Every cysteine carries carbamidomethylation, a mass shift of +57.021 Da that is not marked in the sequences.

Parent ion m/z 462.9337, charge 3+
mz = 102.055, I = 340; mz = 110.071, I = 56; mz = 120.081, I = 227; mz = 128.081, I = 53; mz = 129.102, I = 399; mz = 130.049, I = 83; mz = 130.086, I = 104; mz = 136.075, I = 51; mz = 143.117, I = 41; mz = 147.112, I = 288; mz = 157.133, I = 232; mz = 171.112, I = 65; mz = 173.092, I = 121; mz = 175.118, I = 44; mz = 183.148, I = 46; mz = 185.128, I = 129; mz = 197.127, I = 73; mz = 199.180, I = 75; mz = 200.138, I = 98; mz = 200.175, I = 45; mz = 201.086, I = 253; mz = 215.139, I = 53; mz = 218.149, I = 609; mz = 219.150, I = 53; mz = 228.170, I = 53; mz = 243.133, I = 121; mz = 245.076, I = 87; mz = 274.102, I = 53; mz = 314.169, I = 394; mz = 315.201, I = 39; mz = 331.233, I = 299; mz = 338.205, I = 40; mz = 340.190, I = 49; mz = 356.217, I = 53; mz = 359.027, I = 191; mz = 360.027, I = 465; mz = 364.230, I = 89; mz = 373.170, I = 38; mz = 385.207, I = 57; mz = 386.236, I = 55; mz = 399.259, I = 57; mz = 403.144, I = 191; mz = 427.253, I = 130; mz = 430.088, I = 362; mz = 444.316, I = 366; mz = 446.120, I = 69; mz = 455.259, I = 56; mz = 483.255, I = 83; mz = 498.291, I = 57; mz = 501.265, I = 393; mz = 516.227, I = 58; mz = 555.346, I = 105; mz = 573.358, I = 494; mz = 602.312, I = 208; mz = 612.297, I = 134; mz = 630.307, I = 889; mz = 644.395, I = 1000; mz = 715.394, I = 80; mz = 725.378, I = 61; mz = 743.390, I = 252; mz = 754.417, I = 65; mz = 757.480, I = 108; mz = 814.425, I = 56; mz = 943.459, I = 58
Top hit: KVSADELAELIAK 99%
Formula: C61H107N15O21; Theoretical neutral mass: 1385.7766 Da; Precursor mass error: +1.9 ppm; Bonds covered: 11 of 12; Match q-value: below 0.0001; From protein: EF-hand domain-containing protein (AXG93_1847s1380, A0A176VIC0); Organism: Marchantia polymorpha; Precursor neutral mass: 1385.779 Da; Order taken from the database: K1-V2
Peak assignments: 147.112 [y1] | 218.149 [y2] | 331.233 [y3] | 444.316 [y4] | 573.358 [y5] | 644.395 [y6] | 757.480 [y7] | 228.170 [b2] | 315.201 [b3] | 386.236 [b4] | 501.265 [b5] | 630.307 [b6] | 743.390 [b7] | 814.425 [b8] | 129.102 [y1-H2O] | 130.086 [y1-NH3] | 200.138 [y2-H2O] | 555.346 [y5-H2O] | 483.255 [b5-H2O] | 612.297 [b6-H2O] | 725.378 [b7-H2O] | 200.175 [a2] | 602.312 [a6] | 715.394 [a7] | 157.133 [internal LA-CO] | 173.092 [internal AE-CO] | 185.128 [internal LA] | 201.086 [internal AE] | 215.139 [internal EL-CO] | 243.133 [internal EL] | 245.076 [internal DE] | 274.102 [internal SAD] | 314.169 [internal ELA] | 338.205 [internal ELI-H2O] | 356.217 [internal ELI] | 373.170 [internal VSAD] | 403.144 [internal SADE] | 427.253 [internal LAEL] | 102.055 [Imm-E] | 219.150 [y2 M+1]

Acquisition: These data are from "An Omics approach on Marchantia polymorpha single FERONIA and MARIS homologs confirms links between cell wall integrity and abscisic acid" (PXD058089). Organism(s): Marchantia polymorpha. Conditions of this sample: run type: fraction series; material: thallus with rhizoids; pooled conditions: Tak-1, Tak-2, Mpfer-1, Mpmri-1; extract: strong cation exchange fractionation; fraction: SCX fraction 8. Digested with trypsin. The instrument was Q Exactive Plus, and the fragmentation method was HCD.